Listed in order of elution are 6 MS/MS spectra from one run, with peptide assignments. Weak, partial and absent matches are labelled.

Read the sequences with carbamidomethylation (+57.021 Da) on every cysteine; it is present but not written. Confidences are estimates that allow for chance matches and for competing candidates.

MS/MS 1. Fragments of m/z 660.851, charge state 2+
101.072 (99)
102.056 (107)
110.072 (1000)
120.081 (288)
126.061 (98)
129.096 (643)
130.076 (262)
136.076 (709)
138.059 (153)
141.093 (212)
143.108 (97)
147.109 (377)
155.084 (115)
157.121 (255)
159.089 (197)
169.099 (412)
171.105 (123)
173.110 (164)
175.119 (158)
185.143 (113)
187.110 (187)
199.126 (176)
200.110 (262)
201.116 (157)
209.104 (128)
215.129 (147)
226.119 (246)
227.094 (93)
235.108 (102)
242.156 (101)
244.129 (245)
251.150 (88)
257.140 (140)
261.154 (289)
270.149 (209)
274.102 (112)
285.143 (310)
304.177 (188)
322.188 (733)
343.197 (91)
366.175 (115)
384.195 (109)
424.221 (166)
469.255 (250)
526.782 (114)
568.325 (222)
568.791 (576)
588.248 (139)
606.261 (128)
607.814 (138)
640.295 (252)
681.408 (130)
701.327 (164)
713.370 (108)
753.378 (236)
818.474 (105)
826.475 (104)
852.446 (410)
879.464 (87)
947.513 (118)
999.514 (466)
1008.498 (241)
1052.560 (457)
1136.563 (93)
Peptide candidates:
* ALHFVISEYNK (confidence 99%)
PTMs: none
Protein: Cystatin-SA (CST2, P09228)
Location: 47-57
Organism: Homo sapiens
Annotation:
101.072 (99) (?)
102.056 (107) (E immonium)
110.072 (1000) (H immonium)
120.081 (288) (F immonium)
126.061 (98) (?)
129.096 (643) (?)
130.076 (262) (?)
136.076 (709) (Y immonium)
138.059 (153) (?)
141.093 (212) (?)
143.108 (97) (?)
147.109 (377) (?)
155.084 (115) (?)
157.121 (255) (?)
159.089 (197) (?)
169.099 (412) (?)
171.105 (123) (?)
173.110 (164) (?)
175.119 (158) (?)
185.143 (113) (?)
187.110 (187) (?)
199.126 (176) (?)
200.110 (262) (?)
201.116 (157) (?)
209.104 (128) (?)
215.129 (147) (?)
226.119 (246) (?)
227.094 (93) (?)
235.108 (102) (?)
242.156 (101) (?)
244.129 (245) (y2-NH3)
251.150 (88) (internal-LH)
257.140 (140) (?)
261.154 (289) (y2)
270.149 (209) (?)
274.102 (112) (?)
285.143 (310) (?)
304.177 (188) (b3-H2O)
322.188 (733) (b3)
343.197 (91) (?)
366.175 (115) (?)
384.195 (109) (?)
424.221 (166) (y3)
469.255 (250) (b4)
526.782 (114) (?)
568.325 (222) (b5)
568.791 (576) (y9^2)
588.248 (139) (?)
606.261 (128) (?)
607.814 (138) (?)
640.295 (252) (y5)
681.408 (130) (b6)
701.327 (164) (?)
713.370 (108) (?)
753.378 (236) (y6)
818.474 (105) (?)
826.475 (104) (?)
852.446 (410) (y7)
879.464 (87) (?)
947.513 (118) (?)
999.514 (466) (y8)
1008.498 (241) (?)
1052.560 (457) (?)
1136.563 (93) (?)

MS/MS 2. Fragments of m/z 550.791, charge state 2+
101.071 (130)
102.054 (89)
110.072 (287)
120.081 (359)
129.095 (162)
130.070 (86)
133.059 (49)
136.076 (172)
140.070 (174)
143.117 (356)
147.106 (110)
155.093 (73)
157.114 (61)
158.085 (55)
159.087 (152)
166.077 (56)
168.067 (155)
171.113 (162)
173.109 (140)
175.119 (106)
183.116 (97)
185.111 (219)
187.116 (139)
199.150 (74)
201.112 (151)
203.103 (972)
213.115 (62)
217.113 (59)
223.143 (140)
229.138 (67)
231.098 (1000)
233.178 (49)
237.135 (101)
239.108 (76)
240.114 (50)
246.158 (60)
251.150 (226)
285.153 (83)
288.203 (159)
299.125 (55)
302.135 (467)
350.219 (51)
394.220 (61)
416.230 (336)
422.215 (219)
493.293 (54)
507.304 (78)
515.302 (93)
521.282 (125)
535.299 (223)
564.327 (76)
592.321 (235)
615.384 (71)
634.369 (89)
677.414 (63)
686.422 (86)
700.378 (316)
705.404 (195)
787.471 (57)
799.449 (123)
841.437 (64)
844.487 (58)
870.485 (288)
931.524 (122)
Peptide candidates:
* TEAYKVFSR (confidence 85%)
PTMs: none
Protein: High mobility group protein 20A (HMG20A, Q9NP66)
Location: 173-181
Organism: Homo sapiens
Annotation:
101.071 (130) (?)
102.054 (89) (E immonium)
110.072 (287) (?)
120.081 (359) (F immonium)
129.095 (162) (?)
130.070 (86) (?)
133.059 (49) (?)
136.076 (172) (Y immonium)
140.070 (174) (?)
143.117 (356) (?)
147.106 (110) (?)
155.093 (73) (?)
157.114 (61) (?)
158.085 (55) (?)
159.087 (152) (?)
166.077 (56) (?)
168.067 (155) (?)
171.113 (162) (?)
173.109 (140) (?)
175.119 (106) (y1)
183.116 (97) (?)
185.111 (219) (?)
187.116 (139) (?)
199.150 (74) (?)
201.112 (151) (?)
203.103 (972) (a2)
213.115 (62) (?)
217.113 (59) (?)
223.143 (140) (?)
229.138 (67) (?)
231.098 (1000) (b2)
233.178 (49) (?)
237.135 (101) (?)
239.108 (76) (?)
240.114 (50) (?)
246.158 (60) (?)
251.150 (226) (?)
285.153 (83) (?)
288.203 (159) (?)
299.125 (55) (?)
302.135 (467) (b3)
350.219 (51) (?)
394.220 (61) (?)
416.230 (336) (?)
422.215 (219) (?)
493.293 (54) (?)
507.304 (78) (?)
515.302 (93) (?)
521.282 (125) (?)
535.299 (223) (?)
564.327 (76) (?)
592.321 (235) (?)
615.384 (71) (?)
634.369 (89) (?)
677.414 (63) (?)
686.422 (86) (?)
700.378 (316) (?)
705.404 (195) (?)
787.471 (57) (?)
799.449 (123) (y6)
841.437 (64) (?)
844.487 (58) (?)
870.485 (288) (y7)
931.524 (122) (?)
Likely also present: GLSGTAVLDLR [z=2] - 171.11 (b2), 288.20 (y2), 615.38 (y5), 686.42 (y6), 787.47 (y7), 844.49 (y8), 931.52 (y9)

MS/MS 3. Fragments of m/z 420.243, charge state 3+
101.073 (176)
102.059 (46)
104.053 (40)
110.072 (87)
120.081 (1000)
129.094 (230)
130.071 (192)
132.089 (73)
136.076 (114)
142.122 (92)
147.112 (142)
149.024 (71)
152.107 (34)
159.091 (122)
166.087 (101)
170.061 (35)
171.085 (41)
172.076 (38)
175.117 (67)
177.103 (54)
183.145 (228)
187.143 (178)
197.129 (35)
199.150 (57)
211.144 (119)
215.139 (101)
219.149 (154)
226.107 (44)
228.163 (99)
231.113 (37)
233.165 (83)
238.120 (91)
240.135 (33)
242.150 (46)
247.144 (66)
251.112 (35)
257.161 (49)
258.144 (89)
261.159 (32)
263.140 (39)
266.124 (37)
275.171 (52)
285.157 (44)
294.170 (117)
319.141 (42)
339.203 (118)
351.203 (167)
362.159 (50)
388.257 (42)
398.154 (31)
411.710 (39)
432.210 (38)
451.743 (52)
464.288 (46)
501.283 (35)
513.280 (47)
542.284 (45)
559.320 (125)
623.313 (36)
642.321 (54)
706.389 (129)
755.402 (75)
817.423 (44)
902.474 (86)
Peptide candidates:
* LTPLQFGNLQK (confidence 99%)
PTMs: none
Protein: Mucin-5B (MUC5B, Q9HC84)
Location: 226-236
Organism: Homo sapiens
Annotation:
101.073 (176) (?)
102.059 (46) (?)
104.053 (40) (?)
110.072 (87) (?)
120.081 (1000) (F immonium)
129.094 (230) (?)
130.071 (192) (?)
132.089 (73) (?)
136.076 (114) (?)
142.122 (92) (?)
147.112 (142) (y1)
149.024 (71) (?)
152.107 (34) (?)
159.091 (122) (?)
166.087 (101) (?)
170.061 (35) (?)
171.085 (41) (?)
172.076 (38) (?)
175.117 (67) (?)
177.103 (54) (?)
183.145 (228) (?)
187.143 (178) (a2)
197.129 (35) (b2-H2O)
199.150 (57) (?)
211.144 (119) (?)
215.139 (101) (b2)
219.149 (154) (?)
226.107 (44) (?)
228.163 (99) (?)
231.113 (37) (?)
233.165 (83) (?)
238.120 (91) (?)
240.135 (33) (?)
242.150 (46) (?)
247.144 (66) (?)
251.112 (35) (?)
257.161 (49) (y2-H2O)
258.144 (89) (y2-NH3)
261.159 (32) (?)
263.140 (39) (?)
266.124 (37) (?)
275.171 (52) (y2)
285.157 (44) (internal-GNL)
294.170 (117) (?)
319.141 (42) (internal-FGN)
339.203 (118) (internal-PLQ)
351.203 (167) (?)
362.159 (50) (?)
388.257 (42) (y3)
398.154 (31) (?)
411.710 (39) (?)
432.210 (38) (?)
451.743 (52) (?)
464.288 (46) (?)
501.283 (35) (?)
513.280 (47) (?)
542.284 (45) (?)
559.320 (125) (y5)
623.313 (36) (?)
642.321 (54) (?)
706.389 (129) (y6)
755.402 (75) (?)
817.423 (44) (y7-NH3)
902.474 (86) (?)

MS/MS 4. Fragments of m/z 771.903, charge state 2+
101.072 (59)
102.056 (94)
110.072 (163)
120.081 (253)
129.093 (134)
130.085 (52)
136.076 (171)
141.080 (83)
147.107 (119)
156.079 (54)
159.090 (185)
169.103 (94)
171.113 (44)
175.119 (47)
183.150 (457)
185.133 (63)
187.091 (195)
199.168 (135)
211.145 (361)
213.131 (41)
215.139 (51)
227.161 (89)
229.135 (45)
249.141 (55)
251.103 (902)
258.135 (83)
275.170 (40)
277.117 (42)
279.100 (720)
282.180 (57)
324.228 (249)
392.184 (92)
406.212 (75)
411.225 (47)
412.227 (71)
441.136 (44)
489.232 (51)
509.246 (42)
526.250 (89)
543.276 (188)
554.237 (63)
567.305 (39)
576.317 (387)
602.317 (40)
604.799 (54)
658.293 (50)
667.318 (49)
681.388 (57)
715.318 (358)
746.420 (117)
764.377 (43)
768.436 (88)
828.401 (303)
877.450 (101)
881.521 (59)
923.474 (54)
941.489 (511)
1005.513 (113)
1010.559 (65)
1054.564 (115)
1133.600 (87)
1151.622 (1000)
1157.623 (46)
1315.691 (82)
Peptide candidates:
* DYLPILLGDHMQK (confidence 99%)
PTMs: none
Protein: Lactoperoxidase (LPO, P22079)
Location: 428-440
Organism: Homo sapiens
Annotation:
101.072 (59) (Q immonium)
102.056 (94) (?)
110.072 (163) (H immonium)
120.081 (253) (?)
129.093 (134) (?)
130.085 (52) (y1-NH3)
136.076 (171) (Y immonium)
141.080 (83) (?)
147.107 (119) (?)
156.079 (54) (?)
159.090 (185) (?)
169.103 (94) (?)
171.113 (44) (internal-LG)
175.119 (47) (?)
183.150 (457) (internal-LP-CO)
185.133 (63) (?)
187.091 (195) (?)
199.168 (135) (?)
211.145 (361) (internal-LP)
213.131 (41) (?)
215.139 (51) (?)
227.161 (89) (?)
229.135 (45) (?)
249.141 (55) (?)
251.103 (902) (a2)
258.135 (83) (?)
275.170 (40) (y2)
277.117 (42) (?)
279.100 (720) (b2)
282.180 (57) (?)
324.228 (249) (internal-LPI)
392.184 (92) (b3)
406.212 (75) (y3)
411.225 (47) (?)
412.227 (71) (?)
441.136 (44) (?)
489.232 (51) (b4)
509.246 (42) (?)
526.250 (89) (y4-NH3)
543.276 (188) (y4)
554.237 (63) (?)
567.305 (39) (y10-H2O^2)
576.317 (387) (y10^2)
602.317 (40) (b5)
604.799 (54) (?)
658.293 (50) (y5)
667.318 (49) (?)
681.388 (57) (?)
715.318 (358) (y6)
746.420 (117) (?)
764.377 (43) (?)
768.436 (88) (?)
828.401 (303) (y7)
877.450 (101) (?)
881.521 (59) (?)
923.474 (54) (y8-H2O)
941.489 (511) (y8)
1005.513 (113) (?)
1010.559 (65) (?)
1054.564 (115) (y9)
1133.600 (87) (y10-H2O)
1151.622 (1000) (y10)
1157.623 (46) (?)
1315.691 (82) (?)

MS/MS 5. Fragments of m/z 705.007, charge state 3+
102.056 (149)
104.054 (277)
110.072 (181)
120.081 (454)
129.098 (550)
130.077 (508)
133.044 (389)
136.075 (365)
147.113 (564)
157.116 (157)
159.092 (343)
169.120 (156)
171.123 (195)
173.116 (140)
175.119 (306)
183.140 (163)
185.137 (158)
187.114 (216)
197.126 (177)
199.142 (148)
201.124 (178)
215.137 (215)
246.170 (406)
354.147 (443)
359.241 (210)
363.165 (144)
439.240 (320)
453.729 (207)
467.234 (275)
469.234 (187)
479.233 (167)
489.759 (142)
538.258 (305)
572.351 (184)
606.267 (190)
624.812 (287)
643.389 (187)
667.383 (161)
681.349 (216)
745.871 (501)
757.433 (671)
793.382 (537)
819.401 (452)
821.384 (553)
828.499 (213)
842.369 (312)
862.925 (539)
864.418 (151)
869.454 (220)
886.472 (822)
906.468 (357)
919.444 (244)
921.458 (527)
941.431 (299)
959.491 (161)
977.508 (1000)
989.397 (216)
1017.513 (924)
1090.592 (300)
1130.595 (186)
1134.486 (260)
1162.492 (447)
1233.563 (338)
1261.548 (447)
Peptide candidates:
* LPTDTLQELLDMHAACER (confidence 60%)
Annotation:
102.056 (149) (E immonium)
104.054 (277) (M immonium)
110.072 (181) (H immonium)
120.081 (454) (?)
129.098 (550) (?)
130.077 (508) (?)
133.044 (389) (C(cam) immonium)
136.075 (365) (?)
147.113 (564) (?)
157.116 (157) (?)
159.092 (343) (?)
169.120 (156) (?)
171.123 (195) (?)
173.116 (140) (?)
175.119 (306) (y1)
183.140 (163) (?)
185.137 (158) (?)
187.114 (216) (?)
197.126 (177) (?)
199.142 (148) (?)
201.124 (178) (?)
215.137 (215) (?)
246.170 (406) (?)
354.147 (443) (?)
359.241 (210) (?)
363.165 (144) (y6-H2O^2)
439.240 (320) (?)
453.729 (207) (?)
467.234 (275) (?)
469.234 (187) (?)
479.233 (167) (?)
489.759 (142) (?)
538.258 (305) (?)
572.351 (184) (?)
606.267 (190) (y5)
624.812 (287) (?)
643.389 (187) (?)
667.383 (161) (?)
681.349 (216) (?)
745.871 (501) (b13-NH3^2)
757.433 (671) (?)
793.382 (537) (y13^2)
819.401 (452) (?)
821.384 (553) (?)
828.499 (213) (?)
842.369 (312) (?)
862.925 (539) (?)
864.418 (151) (?)
869.454 (220) (?)
886.472 (822) (?)
906.468 (357) (?)
919.444 (244) (?)
921.458 (527) (?)
941.431 (299) (?)
959.491 (161) (?)
977.508 (1000) (?)
989.397 (216) (y8)
1017.513 (924) (?)
1090.592 (300) (?)
1130.595 (186) (?)
1134.486 (260) (?)
1162.492 (447) (?)
1233.563 (338) (?)
1261.548 (447) (?)

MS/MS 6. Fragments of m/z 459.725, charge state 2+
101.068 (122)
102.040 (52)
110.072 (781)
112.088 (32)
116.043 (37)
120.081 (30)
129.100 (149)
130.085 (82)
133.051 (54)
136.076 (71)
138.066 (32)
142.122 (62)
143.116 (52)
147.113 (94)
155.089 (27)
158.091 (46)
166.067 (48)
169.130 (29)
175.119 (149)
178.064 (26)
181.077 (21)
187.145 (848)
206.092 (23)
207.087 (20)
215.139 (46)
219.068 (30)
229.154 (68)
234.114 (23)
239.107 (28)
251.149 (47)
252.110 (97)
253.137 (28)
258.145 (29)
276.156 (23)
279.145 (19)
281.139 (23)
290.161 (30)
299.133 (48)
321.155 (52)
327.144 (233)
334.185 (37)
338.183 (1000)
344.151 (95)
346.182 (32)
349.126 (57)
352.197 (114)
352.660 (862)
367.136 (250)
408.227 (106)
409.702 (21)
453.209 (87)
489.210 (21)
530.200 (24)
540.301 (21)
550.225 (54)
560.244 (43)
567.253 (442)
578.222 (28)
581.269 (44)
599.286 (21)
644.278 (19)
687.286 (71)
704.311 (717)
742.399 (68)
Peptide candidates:
* TIHNDYR (confidence 99%)
PTMs: none
Protein: Carbonic anhydrase 6 (CA6, P23280)
Location: 258-264
Organism: Homo sapiens
Annotation:
101.068 (122) (?)
102.040 (52) (?)
110.072 (781) (H immonium)
112.088 (32) (R-NH3 immonium)
116.043 (37) (?)
120.081 (30) (?)
129.100 (149) (?)
130.085 (82) (?)
133.051 (54) (?)
136.076 (71) (Y immonium)
138.066 (32) (?)
142.122 (62) (?)
143.116 (52) (?)
147.113 (94) (?)
155.089 (27) (?)
158.091 (46) (y1-NH3)
166.067 (48) (?)
169.130 (29) (?)
175.119 (149) (y1)
178.064 (26) (?)
181.077 (21) (?)
187.145 (848) (a2)
206.092 (23) (?)
207.087 (20) (?)
215.139 (46) (b2)
219.068 (30) (?)
229.154 (68) (?)
234.114 (23) (?)
239.107 (28) (?)
251.149 (47) (internal-IH)
252.110 (97) (internal-HN)
253.137 (28) (?)
258.145 (29) (?)
276.156 (23) (?)
279.145 (19) (?)
281.139 (23) (?)
290.161 (30) (?)
299.133 (48) (?)
321.155 (52) (y2-NH3)
327.144 (233) (?)
334.185 (37) (b3-H2O)
338.183 (1000) (y2)
344.151 (95) (?)
346.182 (32) (?)
349.126 (57) (?)
352.197 (114) (b3)
352.660 (862) (y5^2)
367.136 (250) (internal-HND)
408.227 (106) (?)
409.702 (21) (?)
453.209 (87) (y3)
489.210 (21) (?)
530.200 (24) (internal-HNDY)
540.301 (21) (?)
550.225 (54) (y4-NH3)
560.244 (43) (?)
567.253 (442) (y4)
578.222 (28) (?)
581.269 (44) (b5)
599.286 (21) (?)
644.278 (19) (?)
687.286 (71) (y5-NH3)
704.311 (717) (y5)
742.399 (68) (?)

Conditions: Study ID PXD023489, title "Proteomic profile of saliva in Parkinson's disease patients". The sample material stems from Homo sapiens. Peptides were generated by digestion with trypsin. The instrument was Q Exactive.